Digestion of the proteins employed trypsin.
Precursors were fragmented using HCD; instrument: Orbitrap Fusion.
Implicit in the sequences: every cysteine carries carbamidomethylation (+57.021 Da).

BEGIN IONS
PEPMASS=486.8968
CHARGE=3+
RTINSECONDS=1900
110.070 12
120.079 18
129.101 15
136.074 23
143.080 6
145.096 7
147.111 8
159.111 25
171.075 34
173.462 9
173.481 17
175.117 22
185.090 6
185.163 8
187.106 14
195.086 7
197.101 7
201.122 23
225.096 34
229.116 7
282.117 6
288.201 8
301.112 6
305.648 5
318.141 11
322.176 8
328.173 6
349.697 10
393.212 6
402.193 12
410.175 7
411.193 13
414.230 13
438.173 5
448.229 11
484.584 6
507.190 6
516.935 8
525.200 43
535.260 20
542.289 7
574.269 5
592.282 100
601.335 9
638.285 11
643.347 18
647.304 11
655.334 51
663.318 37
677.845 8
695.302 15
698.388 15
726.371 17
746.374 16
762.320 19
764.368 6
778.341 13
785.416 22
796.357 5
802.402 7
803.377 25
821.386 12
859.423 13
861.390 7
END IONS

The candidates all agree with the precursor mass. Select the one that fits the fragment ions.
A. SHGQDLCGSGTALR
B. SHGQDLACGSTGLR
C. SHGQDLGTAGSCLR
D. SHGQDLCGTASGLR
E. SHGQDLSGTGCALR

C
Per candidate, the matched b and y ions number 9 for A, 9 for B, 16 for C, 9 for D and 9 for E.

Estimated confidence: almost certain
Annotation: 175.12 is y1, 288.20 is y2, 448.23 is y3, 535.26 is y4, 592.28 is y5, 663.32 is y6, 764.37 is y7, 821.39 is y8, 411.19 is y8^2+, 225.10 is b2, 282.12 is b3, 410.18 is b4, 525.20 is b5, 638.29 is b6, 695.30 is b7, 796.36 is b8, 574.27 is y5-H2O, 803.38 is y8-H2O, 402.19 is y8-H2O^2+, 507.19 is b5-H2O, 778.34 is b8-H2O, 197.10 is a2, 195.09 is internal HG, 201.12 is internal DL-CO, 229.12 is internal DL, 301.11 is internal GQD, 110.07 is immonium H